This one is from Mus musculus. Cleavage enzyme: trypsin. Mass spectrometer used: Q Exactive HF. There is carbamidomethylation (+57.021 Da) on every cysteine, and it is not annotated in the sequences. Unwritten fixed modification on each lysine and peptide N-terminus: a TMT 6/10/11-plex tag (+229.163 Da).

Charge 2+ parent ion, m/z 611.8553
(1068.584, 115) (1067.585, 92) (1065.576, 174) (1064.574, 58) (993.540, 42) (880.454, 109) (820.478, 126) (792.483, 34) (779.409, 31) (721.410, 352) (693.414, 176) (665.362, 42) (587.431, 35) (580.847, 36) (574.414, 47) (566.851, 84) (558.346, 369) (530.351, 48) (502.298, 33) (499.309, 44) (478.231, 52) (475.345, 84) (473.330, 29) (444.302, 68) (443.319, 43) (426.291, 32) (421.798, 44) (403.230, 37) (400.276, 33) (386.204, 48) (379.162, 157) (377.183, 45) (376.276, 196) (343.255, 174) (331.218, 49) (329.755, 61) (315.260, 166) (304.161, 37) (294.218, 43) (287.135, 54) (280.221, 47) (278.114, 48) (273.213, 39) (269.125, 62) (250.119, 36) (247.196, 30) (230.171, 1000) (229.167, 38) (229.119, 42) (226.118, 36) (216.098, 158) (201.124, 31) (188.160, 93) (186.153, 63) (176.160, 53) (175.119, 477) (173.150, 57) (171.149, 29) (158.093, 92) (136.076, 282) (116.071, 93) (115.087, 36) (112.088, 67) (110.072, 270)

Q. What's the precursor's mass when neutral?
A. Neutral mass: 1221.696 Da; formula: (m/z − 1.00728) × 2.

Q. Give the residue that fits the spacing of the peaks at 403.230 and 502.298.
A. The gap comes to 99.068. The residue that fits is valine (V), residue mass 99.068.

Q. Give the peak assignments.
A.
* 175.12 = y1+ +R
* 304.16 = y2+ +E
* 403.23 = y3+ +V
* 502.30 = y4+ +V
* 665.36 = y5+ +Y
* 779.41 = y6+ +N
* 880.45 = y7+ +T
* 343.26 = b1+ +I
* 444.30 = b2+ +T
* 558.35 = b3+ +N
* 721.41 = b4+ +Y
* 820.48 = b5+ +V
* 158.09 = y1-NH3+
* 287.14 = y2-NH3+
* 386.20 = y3-NH3+
* 426.29 = b2-H2O+
* 315.26 = a1+
* 530.35 = a3+
* 693.41 = a4+
* 792.48 = a5+
* 377.18 = internal NYV
* 379.16 = internal TNY
* 478.23 = internal TNYV
* 112.09 = immonium R-NH3
* 136.08 = immonium Y
* 230.17 = whole tag

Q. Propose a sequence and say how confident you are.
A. ITNYVVER, almost certain

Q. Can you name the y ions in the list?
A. y1, y2, y3, y4, y5, y6 and y7.

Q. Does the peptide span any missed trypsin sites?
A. It has none.

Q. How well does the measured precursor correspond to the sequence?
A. Calculation gives m/z 611.8533, hence an error of +3.3 ppm.

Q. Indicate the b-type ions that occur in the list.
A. b1, b2, b3, b4 and b5.